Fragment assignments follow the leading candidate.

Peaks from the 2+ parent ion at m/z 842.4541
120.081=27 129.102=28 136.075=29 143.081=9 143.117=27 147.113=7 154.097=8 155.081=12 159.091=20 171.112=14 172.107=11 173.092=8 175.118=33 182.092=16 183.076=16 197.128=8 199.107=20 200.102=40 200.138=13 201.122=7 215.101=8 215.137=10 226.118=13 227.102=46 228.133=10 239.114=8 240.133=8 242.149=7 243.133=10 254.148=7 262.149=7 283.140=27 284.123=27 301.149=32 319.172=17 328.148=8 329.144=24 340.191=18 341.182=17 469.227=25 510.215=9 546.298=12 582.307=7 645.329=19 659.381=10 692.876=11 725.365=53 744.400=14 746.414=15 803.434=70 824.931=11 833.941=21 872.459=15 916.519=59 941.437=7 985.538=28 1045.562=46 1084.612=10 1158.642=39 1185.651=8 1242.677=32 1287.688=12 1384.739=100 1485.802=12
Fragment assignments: 175.118 -> y1+, 645.329 -> y6+, 744.400 -> y7+, 872.459 -> y8+, 985.538 -> y9+, 1084.612 -> y10+, 1185.651 -> y11+, 1242.677 -> y12+, 215.101 -> b2+, 329.144 -> b3+, 301.149 -> a3+, 833.941 -> precursor-NH3++
Potential peptides: {"VDNIGTVLQVGD[Carbamidomethyl]GIAR": 0.70}

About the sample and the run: Sample organism: Phaeodactylum tricornutum. The sample: material: cells. For digestion, trypsin was used. The experiment used Q Exactive Plus as its mass spectrometer.